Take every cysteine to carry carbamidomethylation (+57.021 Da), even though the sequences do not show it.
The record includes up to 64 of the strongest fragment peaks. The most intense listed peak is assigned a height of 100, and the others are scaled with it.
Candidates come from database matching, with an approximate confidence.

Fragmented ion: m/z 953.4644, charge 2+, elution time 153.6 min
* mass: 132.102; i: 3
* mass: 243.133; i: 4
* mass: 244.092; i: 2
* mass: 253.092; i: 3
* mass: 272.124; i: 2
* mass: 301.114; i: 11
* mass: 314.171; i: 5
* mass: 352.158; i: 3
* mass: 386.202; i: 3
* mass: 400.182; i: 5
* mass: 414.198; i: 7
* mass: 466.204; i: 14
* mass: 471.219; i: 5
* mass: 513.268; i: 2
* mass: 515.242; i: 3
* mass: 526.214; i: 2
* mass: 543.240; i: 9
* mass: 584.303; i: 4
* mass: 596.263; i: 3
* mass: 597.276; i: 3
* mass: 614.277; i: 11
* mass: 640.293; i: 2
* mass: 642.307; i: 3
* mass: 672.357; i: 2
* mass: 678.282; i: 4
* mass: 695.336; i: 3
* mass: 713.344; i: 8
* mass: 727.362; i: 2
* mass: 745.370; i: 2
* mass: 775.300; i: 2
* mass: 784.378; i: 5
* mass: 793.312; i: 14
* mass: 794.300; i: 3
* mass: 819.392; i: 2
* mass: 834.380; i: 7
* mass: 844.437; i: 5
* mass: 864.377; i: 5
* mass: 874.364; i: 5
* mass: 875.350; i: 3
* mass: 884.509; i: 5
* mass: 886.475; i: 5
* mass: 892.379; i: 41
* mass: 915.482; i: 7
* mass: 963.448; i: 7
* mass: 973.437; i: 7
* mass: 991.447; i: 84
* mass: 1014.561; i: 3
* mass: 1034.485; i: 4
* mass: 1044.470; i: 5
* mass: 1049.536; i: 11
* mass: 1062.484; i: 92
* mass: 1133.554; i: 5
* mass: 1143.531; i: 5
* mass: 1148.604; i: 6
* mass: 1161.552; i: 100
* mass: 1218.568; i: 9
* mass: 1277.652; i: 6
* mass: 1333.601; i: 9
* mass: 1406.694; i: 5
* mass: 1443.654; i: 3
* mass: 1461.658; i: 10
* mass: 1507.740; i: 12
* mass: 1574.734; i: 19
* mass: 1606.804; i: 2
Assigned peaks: b11 at 1161.552 | b10 at 1062.484 | b9 at 991.447 | b8 at 892.379 | b15 at 1574.734 | b4 at 466.204 | b7 at 793.312 | GDQ internal at 301.114 | b14 at 1461.658 | b12 at 1218.568 | b13 at 1333.601 | GDQI internal at 414.198 | a9 at 963.448 | y9 at 915.482 | b9-H2O at 973.437 | a11 at 1133.554 | y3-H2O at 314.171 | b11-H2O at 1143.531 | b8-H2O at 874.364 | VGDQ internal at 400.182 | b10-H2O at 1044.470 | y8 at 844.437 | b6 at 678.282 | IE internal at 243.133 | a10 at 1034.485 | b8-NH3 at 875.350 | y1 at 132.102 | b14-H2O at 1443.654 | b2 at 253.092 | b3 at 352.158 | DQ internal at 244.092 | b7-H2O at 775.300 | y7-H2O at 727.362 | VGD internal at 272.124 | y7 at 745.370
Best match: HDVNPDDVVAVGDQIEAL
Probability: 0.99
Mods: none; Calculated mass: 1904.9116 Da; Mass error: +1.4 ppm; Intensity explained: 78%; Bonds covered: 14 of 17; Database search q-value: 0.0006; Measured neutral mass: 1904.914 Da; Order taken from the database: H1-D2, P5-D6, E16-A17

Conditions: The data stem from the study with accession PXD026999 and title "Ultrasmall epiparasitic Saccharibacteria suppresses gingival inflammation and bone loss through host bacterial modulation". The specimen is from Schaalia odontolytica. Experimental condition: material: cell wall; medium: brain heart infusion (BHI) broth; time: 24 h growth; extract: mutanolysin-released cell wall proteins. The peptides come from proteins digested with trypsin. Instrument of acquisition: Orbitrap Fusion.